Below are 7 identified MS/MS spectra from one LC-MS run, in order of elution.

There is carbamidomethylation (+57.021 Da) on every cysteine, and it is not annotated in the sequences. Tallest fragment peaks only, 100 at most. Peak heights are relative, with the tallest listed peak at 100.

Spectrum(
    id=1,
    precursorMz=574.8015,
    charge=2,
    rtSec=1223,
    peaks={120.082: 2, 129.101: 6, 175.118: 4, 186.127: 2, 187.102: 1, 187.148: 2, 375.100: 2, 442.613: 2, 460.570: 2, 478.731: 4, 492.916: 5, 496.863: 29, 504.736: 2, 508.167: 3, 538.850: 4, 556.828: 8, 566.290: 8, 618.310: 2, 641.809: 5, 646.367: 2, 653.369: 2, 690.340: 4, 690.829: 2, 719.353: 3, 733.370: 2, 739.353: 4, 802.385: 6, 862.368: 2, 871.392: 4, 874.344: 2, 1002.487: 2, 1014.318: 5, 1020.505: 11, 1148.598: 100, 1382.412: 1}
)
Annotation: y1-H2O = 129.10; b2 = 186.13; prec-NH3 2+ = 566.29; y6 = 719.35; b7 = 802.39; b9 = 1002.49; y9 = 1020.51; prec = 1148.60
Putative peptide: KGLMEQDLSK
Confidence in the match: 0.90
Runners-up: none
Modifications: none; Precursor error: -2.0 ppm; Backbone bonds with an ion: 5 of 9; Neutral mass: 1147.588 Da; Order not shown by the fragments: L3-M4, E5-D7, L8-S9

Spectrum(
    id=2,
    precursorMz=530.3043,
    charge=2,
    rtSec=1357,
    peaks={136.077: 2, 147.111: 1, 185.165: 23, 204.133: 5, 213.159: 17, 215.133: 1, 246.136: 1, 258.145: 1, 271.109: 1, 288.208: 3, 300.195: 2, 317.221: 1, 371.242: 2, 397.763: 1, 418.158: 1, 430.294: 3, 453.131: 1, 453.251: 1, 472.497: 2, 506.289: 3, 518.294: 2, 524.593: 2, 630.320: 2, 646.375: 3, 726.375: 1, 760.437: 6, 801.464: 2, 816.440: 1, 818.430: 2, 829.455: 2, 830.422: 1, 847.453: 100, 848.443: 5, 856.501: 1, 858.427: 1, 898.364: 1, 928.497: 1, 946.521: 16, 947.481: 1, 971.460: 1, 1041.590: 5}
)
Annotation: y1 = 147.11; a2 = 185.17; y2 = 204.13; b2 = 213.16; b3 = 300.20; y3 = 317.22; int. SNSE = 418.16; y4 = 430.29; b6 = 630.32; y6 = 646.38; b7-NH3 = 726.38; y8-H2O = 829.46; y8-NH3 = 830.42; y8 = 847.45; y9-H2O = 928.50; y9 = 946.52
Putative peptide: IVSNSEIIGK
Confidence in the match: 0.99
Runners-up: none
Modifications: none; Precursor error: -2.9 ppm; Backbone bonds with an ion: 8 of 9; Neutral mass: 1058.594 Da; Order not shown by the fragments: S5-E6

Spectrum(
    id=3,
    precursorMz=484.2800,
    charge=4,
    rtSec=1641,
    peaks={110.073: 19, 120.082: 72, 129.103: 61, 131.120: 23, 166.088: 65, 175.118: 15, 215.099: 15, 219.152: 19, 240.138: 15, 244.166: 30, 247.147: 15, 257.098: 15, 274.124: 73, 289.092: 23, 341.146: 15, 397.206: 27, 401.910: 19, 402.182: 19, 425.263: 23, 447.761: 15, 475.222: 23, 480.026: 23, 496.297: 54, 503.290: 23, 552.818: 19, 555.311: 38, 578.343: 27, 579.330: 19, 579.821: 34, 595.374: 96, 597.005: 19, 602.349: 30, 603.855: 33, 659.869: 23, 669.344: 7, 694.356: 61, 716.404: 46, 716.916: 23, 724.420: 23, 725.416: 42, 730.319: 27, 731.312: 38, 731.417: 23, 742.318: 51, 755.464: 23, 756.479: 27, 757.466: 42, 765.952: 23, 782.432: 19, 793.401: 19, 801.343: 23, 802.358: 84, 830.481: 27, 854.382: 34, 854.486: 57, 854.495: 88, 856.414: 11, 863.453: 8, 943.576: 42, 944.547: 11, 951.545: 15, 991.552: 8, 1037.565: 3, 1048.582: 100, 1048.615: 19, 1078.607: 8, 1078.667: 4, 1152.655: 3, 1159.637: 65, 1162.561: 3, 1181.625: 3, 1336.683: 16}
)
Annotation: H immonium = 110.07; F immonium = 120.08; y1-H2O = 129.10; b2-NH3 = 240.14; y11 3+ = 401.91; prec-NH3 4+ = 480.03; b4 = 503.29; y10 2+ = 552.82; y11 2+ = 602.35; y12 2+ = 659.87; y13 2+ = 716.40; b6 = 731.42; y14 2+ = 765.95; b7 = 830.48; y8 = 854.49; b8 = 943.58; y9 = 991.55
Putative peptide: KQFVIDVLHPGRPNVSK
Confidence in the match: 0.90
Runners-up: none
Modifications: none; Precursor error: +0.6 ppm; Backbone bonds with an ion: 7 of 16; Neutral mass: 1933.091 Da; Order not shown by the fragments: K1-F3, P10-K17

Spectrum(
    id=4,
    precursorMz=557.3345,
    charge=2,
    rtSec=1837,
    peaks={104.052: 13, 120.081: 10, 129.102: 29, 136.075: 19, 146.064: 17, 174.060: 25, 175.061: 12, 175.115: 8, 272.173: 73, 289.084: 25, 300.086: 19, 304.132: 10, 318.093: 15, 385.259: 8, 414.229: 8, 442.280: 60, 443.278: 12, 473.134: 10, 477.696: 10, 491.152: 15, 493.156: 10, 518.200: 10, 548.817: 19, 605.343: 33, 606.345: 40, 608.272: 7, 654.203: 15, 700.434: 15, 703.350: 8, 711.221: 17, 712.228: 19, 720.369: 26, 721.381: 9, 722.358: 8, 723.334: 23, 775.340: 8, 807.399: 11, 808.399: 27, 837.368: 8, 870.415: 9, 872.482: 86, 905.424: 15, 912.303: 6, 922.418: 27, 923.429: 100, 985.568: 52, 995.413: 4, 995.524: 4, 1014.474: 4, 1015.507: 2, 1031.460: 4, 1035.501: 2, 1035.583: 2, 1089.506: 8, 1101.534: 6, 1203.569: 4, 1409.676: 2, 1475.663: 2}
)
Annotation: b4 = 414.23; prec-NH3 2+ = 548.82; y6 = 700.43; y8 = 872.48; y9 = 985.57
Putative peptide: KLGDLLEVAR
Confidence in the match: 0.90
Runners-up: none
Modifications: none; Precursor error: -0.8 ppm; Backbone bonds with an ion: 3 of 9; Neutral mass: 1112.654 Da; Order not shown by the fragments: G3-D4, L5-R10

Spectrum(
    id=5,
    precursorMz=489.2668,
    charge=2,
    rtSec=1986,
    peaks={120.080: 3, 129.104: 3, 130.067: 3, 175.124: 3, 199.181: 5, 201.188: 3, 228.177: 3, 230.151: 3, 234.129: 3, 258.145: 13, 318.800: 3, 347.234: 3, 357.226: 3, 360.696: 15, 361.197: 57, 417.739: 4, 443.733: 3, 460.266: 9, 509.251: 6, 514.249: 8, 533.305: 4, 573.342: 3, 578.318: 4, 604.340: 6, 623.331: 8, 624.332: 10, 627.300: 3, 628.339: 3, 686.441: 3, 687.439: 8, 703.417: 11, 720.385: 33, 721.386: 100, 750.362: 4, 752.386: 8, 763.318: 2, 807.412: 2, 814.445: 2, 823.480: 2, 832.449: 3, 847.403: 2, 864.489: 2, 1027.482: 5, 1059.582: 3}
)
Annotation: a3 = 230.15; b3 = 258.15; y5 2+ = 360.70; y2 = 361.20; y3 = 460.27; y4 = 623.33; y5 = 720.39
Putative peptide: SGLPYVWR
Confidence in the match: 0.90
Runners-up: none
Modifications: none; Precursor error: +6.1 ppm; Backbone bonds with an ion: 4 of 7; Neutral mass: 976.519 Da; Order not shown by the fragments: S1-L3, W7-R8

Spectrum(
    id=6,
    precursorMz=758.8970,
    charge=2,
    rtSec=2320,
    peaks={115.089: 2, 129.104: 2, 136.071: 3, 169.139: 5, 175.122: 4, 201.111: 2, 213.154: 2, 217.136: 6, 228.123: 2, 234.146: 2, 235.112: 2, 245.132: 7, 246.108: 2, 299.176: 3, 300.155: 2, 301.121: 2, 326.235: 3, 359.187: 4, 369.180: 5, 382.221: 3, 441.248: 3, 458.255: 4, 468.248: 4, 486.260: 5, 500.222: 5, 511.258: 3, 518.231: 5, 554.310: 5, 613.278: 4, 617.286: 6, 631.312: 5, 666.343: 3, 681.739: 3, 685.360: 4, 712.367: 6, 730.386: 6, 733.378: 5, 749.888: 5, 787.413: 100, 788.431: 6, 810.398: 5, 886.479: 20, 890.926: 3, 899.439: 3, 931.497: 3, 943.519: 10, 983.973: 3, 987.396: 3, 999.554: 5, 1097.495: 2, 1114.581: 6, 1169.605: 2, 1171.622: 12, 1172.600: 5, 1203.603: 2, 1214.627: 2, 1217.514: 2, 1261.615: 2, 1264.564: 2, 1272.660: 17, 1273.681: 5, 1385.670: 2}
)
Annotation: y1 = 175.12; a2 = 217.14; b2 = 245.13; b5-H2O = 500.22; b5 = 518.23; b6 = 631.31; b7-H2O = 712.37; b7 = 730.39; prec-H2O 2+ = 749.89; y7 = 787.41; y8 = 886.48; y9 = 999.55; y10 = 1114.58; y11 = 1171.62; y12 = 1272.66; y13-H2O = 1385.67
Putative peptide: LMTGDLVPLDGMVR
Confidence in the match: 0.99
Runners-up: none
Modifications: none; Precursor error: +0.3 ppm; Backbone bonds with an ion: 7 of 13; Neutral mass: 1515.779 Da; Order not shown by the fragments: L1-M2, P8-V13

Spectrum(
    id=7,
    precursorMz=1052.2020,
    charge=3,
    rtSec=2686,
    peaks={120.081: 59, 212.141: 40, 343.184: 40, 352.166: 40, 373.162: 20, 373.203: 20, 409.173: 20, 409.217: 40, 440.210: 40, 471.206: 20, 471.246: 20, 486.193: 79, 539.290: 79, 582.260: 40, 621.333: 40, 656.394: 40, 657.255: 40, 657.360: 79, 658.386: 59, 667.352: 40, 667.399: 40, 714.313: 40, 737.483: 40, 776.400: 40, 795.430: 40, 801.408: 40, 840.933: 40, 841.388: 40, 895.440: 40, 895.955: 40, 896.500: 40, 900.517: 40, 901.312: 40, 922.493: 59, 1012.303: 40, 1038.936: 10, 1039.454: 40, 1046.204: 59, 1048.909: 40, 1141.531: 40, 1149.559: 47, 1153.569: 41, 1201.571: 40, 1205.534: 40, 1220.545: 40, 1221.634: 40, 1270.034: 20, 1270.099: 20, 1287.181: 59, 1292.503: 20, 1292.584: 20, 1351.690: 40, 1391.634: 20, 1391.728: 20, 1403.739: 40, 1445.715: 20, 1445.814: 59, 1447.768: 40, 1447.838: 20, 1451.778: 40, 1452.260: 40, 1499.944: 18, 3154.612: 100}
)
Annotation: F immonium = 120.08; b3 = 352.17; y3-NH3 = 440.21; b5 = 582.26; y5 = 667.40; y15-NH3 2+ = 895.96; y8 = 922.49; prec-H2O 3+ = 1046.20; y10 = 1153.57; y22 2+ = 1287.18; y23 2+ = 1351.69; y12 = 1403.74; y25 2+ = 1451.78; prec = 3154.61
Putative peptide: HDVTEPLLVEVDQIYHLACPASPIFYK
Confidence in the match: 0.90
Runners-up: none
Modifications: only the fixed ones; Precursor error: -0.1 ppm; Backbone bonds with an ion: 8 of 26; Neutral mass: 3153.584 Da; Order not shown by the fragments: H1-D2, P6-Y15, H16-L17, A18-C19, P20-S22, P23-K27

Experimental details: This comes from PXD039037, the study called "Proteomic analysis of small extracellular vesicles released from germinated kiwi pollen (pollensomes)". Sample organism: Actinidia chinensis. The enzyme used for digestion was trypsin. Source instrument: TripleTOF 6600.